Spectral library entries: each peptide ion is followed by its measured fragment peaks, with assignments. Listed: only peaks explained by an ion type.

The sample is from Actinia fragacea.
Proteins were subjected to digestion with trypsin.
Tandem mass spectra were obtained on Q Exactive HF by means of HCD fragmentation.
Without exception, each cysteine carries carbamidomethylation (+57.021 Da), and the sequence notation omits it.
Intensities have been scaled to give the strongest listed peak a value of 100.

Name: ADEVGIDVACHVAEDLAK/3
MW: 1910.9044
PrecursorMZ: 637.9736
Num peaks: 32
102.0548 44 Imm-E
129.1016 23 y1-H2O
130.0855 25 y1-NH3
143.1172 28 int GI-CO
147.1119 36 y1
159.0757 39 a2
171.1119 14 int GI
187.0702 100 b2
187.1069 26 int DV-CO
201.1224 32 y2-NH3
211.1067 17 int EV-H2O
215.1015 18 int DV
218.1488 30 y2
229.1173 21 int EV
245.0753 28 int DE
286.1381 63 int EVG
316.1119 82 b3
331.2325 15 y3
344.1432 11 int DEV
385.2057 12 int VGID
446.2589 11 y4
557.2678 23 y10(2+)
606.8005 23 y11(2+)
646.3355 32 y6
664.3129 36 y12(2+)
745.4045 14 y7
749.3677 70 y14(2+)
882.4619 28 y8
1042.4937 29 y9
1113.5308 33 y10
1167.4982 17 b11
1327.6122 15 y12
Confidence in the match: very high

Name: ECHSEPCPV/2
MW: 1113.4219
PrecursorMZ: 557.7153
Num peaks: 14
110.0710 37 Imm-H
133.0423 6 Imm-C(cam)
215.1379 100 y2
336.1281 5 int HSE-H2O
354.1382 4 int HSE
409.1261 4 b3-H2O
427.1372 8 b3
496.1590 7 b4-H2O
514.1683 10 b4
625.1992 24 b5-H2O
643.2099 22 b5
872.2980 4 a7
882.2791 6 b7-H2O
900.2930 12 b7
Confidence in the match: very high

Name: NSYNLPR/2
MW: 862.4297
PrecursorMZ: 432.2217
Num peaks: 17
136.0751 75 Imm-Y
174.0867 14 a2
175.1182 26 y1
185.0548 28 b2-NH3
202.0813 59 b2
250.1174 8 int YN-CO
255.1440 24 y2-NH3
272.1704 64 y2
278.1119 11 int YN
348.1172 8 b3-NH3
365.1432 5 b3
368.2275 5 y3-NH3
385.2539 43 y3
462.1578 7 b4-NH3
482.2698 12 y4-NH3
499.2961 77 y4
662.3584 100 y5
Confidence in the match: high

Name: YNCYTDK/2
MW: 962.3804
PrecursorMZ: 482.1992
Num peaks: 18
129.1025 46 y1-H2O
130.0866 12 y1-NH3
133.0432 7 Imm-C(cam)
136.0760 100 Imm-Y
147.1131 19 y1
261.0877 3 b2-NH3
262.1395 10 y2
275.0811 5 int NC
278.1139 5 b2
296.1063 5 int CY-CO
324.1011 2 int CY
363.1873 15 y3
421.1181 3 b3-NH3
438.1433 4 b3
526.2490 8 y4
686.2814 19 y5
783.2934 13 y6-NH3
800.3241 21 y6
Confidence in the match: very high